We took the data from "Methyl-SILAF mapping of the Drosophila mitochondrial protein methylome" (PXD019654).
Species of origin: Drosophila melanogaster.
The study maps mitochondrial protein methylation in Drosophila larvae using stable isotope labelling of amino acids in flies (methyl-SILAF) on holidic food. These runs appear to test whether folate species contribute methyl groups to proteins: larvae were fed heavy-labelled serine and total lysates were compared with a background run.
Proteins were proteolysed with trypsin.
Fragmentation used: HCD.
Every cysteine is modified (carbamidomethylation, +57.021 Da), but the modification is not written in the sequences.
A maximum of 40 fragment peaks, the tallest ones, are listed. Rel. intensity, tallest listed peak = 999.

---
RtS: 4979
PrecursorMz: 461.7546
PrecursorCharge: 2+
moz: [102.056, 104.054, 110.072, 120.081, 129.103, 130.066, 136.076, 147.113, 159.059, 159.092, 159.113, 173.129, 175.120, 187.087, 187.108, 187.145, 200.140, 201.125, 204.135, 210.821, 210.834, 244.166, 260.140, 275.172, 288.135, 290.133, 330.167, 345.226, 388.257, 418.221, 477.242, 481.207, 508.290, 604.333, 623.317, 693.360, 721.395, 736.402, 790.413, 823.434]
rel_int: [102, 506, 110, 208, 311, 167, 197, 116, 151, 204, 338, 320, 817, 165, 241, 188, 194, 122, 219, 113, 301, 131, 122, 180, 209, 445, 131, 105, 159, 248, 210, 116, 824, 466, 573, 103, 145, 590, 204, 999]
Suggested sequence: VSLDYGIR (99%)
Calculated mass: 921.4920 Da
Error: +2.9 ppm
Cleavages seen: 6 of 7
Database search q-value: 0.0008
Precursor neutral mass: 921.495 Da
Order not shown by the fragments: G6-I7
Peak annotations:
* 823.434 = y7
* 508.290 = y4
* 175.120 = y1
* 736.402 = y6
* 623.317 = y5
* 159.113 = a2
* 173.129 = internal SL-CO
* 187.108 = b2
* 136.076 = immonium Y
* 201.125 = internal SL
* 345.226 = y3